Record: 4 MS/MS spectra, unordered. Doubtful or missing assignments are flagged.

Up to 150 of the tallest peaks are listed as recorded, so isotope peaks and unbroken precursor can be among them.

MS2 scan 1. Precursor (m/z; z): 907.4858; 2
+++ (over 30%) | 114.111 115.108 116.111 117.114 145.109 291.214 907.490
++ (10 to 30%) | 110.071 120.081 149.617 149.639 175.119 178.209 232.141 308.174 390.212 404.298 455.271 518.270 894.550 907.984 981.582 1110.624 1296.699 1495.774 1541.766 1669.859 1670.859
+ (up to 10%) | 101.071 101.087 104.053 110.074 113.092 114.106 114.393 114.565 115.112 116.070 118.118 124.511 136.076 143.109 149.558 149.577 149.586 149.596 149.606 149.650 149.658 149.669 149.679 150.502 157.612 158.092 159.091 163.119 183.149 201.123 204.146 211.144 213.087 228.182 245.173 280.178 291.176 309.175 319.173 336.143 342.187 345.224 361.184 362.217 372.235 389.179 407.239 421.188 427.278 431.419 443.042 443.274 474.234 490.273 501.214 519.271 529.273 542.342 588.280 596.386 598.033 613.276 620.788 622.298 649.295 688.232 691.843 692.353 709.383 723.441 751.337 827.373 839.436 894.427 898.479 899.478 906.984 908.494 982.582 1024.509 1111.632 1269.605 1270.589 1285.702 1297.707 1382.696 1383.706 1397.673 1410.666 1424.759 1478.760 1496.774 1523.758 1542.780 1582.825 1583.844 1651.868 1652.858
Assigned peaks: none
Shortlist: unassigned
Neutral mass: 1812.957 Da

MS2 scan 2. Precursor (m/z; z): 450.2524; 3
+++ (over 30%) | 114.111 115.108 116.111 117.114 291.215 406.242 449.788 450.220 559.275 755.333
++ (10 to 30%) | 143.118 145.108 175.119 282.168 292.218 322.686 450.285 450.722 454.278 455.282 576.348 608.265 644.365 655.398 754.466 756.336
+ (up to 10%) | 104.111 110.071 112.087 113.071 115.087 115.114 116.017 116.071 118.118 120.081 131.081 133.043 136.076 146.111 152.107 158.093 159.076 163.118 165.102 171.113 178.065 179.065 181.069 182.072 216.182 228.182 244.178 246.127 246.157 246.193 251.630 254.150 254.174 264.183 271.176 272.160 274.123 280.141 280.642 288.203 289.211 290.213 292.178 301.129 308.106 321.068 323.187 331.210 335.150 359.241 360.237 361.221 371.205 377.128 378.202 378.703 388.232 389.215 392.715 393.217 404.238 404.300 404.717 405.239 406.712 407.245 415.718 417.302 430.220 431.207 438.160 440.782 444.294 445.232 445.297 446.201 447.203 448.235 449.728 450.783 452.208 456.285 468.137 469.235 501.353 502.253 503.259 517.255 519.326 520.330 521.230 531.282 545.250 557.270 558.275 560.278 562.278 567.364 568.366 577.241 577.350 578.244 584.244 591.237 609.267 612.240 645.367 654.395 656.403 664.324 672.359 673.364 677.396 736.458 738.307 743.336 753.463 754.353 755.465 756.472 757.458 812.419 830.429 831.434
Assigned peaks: y_1 +K[+144.1021] 291.215, y_2 +N[+0.9840] 406.242, y_3 +L 519.326, y_4 +G 576.348, y_5 +T 677.396, b_1 +[+144.1021]-H 282.168, b_2 +Y 445.232, b_3 +G 502.253, b_3^2+ 251.630, b_4 +G 559.275, b_4^2+ 280.141, b_5 +L 672.359, b_7 +TG 830.429, b_7^2+ 415.718, y_2-H2O 388.232, y_2-NH3 389.215, b_6-H2O^2+ 378.202, b_7-H2O 812.419, b_7-H2O^2+ 406.712, a_1 254.174, a_4 531.282, a_5 644.365, internal-TG-CO 131.081, internal-GL-CO 143.118, internal-TG 159.076, internal-GL 171.113, internal-GLT-H2O 254.150, internal-GLT 272.160, imm(H) 110.071, imm(Y) 136.076, cleaved tag 145.108, reporter ion 114.111, reporter ion 115.108, reporter ion 115.114, reporter ion 116.111, reporter ion 117.114, reporter ion 13C 118.118, cleaved tag 13C 146.111, b_4^2+ 13C 280.642, y_1 13C 292.218, b_6-H2O^2+ 13C 378.703, y_2 13C 407.245, b_3 13C 503.259, y_3 13C 520.330, b_4 13C 560.278, y_4 13C 577.350, a_5 13C 645.367, b_5 13C 673.364, b_7 13C 831.434
Shortlist:
1. [+144.1021]-HYGGLTGLN[+0.9840]K[+144.1021], probability 99%
Formula: C55[13C]6H97N15[15N]2O17; Neutral mass: 1347.735 Da; Order not shown by the fragments: none

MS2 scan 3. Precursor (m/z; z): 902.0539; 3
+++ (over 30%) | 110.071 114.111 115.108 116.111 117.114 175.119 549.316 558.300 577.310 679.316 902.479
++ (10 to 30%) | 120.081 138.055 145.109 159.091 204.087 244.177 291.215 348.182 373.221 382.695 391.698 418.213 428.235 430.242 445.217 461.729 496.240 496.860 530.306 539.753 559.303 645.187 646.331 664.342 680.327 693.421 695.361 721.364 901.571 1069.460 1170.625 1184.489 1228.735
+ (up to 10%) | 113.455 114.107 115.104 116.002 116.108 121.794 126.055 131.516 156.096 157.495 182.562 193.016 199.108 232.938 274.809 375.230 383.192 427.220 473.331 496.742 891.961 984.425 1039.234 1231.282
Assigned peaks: y_1 +R 175.119, y_3 +TV 375.230, y_6 +GSC[+57.0215] 679.316, y_10 1069.460, y_11 +D 1184.489, b_4 445.217, b_5 +L 558.300, b_6 +H 695.361, b_6^2+ 348.182, b_7^2+ +S 391.698, b_8^2+ +A 427.220, b_7-H2O^2+ 382.695, b_7-NH3^2+ 383.192, b_8-H2O^2+ 418.213, b_9-H2O^2+ 461.729, a_5 530.306, imm(H) 110.071, imm(F) 120.081, imm(W) 159.091, cleaved tag 145.109, reporter ion 114.107, reporter ion 114.111, reporter ion 115.104, reporter ion 115.108, reporter ion 116.108, reporter ion 116.111, reporter ion 117.114, b_5 13C 559.303
Shortlist:
1. [+144.1021]-N[+0.9840]GAGLHSASSC[+57.0215]FWDSSTDGSC[+57.0215]TVR, probability 85%
Formula: C107[13C]3H166N33[15N]O42S2; Neutral mass: 2703.140 Da; Order not shown by the fragments: N1-G4, S9-W13, S15-D18, G19-C21, T22-V23

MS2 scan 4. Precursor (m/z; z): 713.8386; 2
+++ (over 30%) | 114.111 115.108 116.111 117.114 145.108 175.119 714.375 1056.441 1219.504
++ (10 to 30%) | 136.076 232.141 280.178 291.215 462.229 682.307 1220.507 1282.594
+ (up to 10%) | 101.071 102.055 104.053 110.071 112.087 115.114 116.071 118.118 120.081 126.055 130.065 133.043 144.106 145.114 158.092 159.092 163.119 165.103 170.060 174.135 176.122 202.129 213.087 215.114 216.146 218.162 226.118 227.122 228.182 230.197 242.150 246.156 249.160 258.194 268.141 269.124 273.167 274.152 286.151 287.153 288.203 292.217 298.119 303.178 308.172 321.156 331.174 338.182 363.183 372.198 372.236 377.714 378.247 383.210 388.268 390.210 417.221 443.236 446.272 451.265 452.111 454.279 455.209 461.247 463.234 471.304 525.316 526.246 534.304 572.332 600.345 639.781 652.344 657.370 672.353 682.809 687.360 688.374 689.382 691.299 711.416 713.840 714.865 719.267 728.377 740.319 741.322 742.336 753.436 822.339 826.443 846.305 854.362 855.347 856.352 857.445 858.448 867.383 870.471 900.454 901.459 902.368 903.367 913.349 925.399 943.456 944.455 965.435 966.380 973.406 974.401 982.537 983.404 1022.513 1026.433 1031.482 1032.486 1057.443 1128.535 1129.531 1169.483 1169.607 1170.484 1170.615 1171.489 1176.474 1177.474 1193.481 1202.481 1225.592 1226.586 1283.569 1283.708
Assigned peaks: y_1 +R 175.119, y_2 +G 232.141, y_4 +TE 462.229, y_6 +YD 740.319, y_7 +N[+0.9840] 855.347, y_8 +Q 983.404, y_9 +W 1169.483, b_1 +[+144.1021]-L 258.194, b_3 +WQ 572.332, b_4 +N[+0.9840] 687.360, b_6 +YD 965.435, y_1-NH3 158.092, y_2-NH3 215.114, y_8-NH3 966.380, a_1 230.197, precursor^2+ 713.840, imm(Q) 101.071, imm(E) 102.055, imm(R-NH3) 112.087, imm(Y) 136.076, imm(W) 159.092, cleaved tag 145.108, reporter ion 114.111, reporter ion 115.108, reporter ion 115.114, reporter ion 116.111, reporter ion 117.114, reporter ion 13C 118.118, y_1 13C 176.122, y_4 13C 463.234, y_6 13C 741.322, y_7 13C 856.352, y_9 13C 1170.484, y_9 13C2 1171.489
Shortlist:
1. [+144.1021]-LWQN[+0.9840]YDTEGR, probability 99%
Formula: C60[13C]3H91N16[15N]O21; Organism: Mus musculus; Neutral mass: 1425.663 Da; Order not shown by the fragments: Y5-D6, T7-E8

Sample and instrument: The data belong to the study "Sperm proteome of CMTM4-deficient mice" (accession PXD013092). The origin of the sample is Mus musculus. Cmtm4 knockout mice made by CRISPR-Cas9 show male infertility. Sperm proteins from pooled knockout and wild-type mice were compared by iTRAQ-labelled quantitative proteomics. Sample details: material: sperm; itraq mix: Cmtm4 knockout and wild type. Enzymatic digestion was performed using trypsin. Note that the instrument was Q Exactive.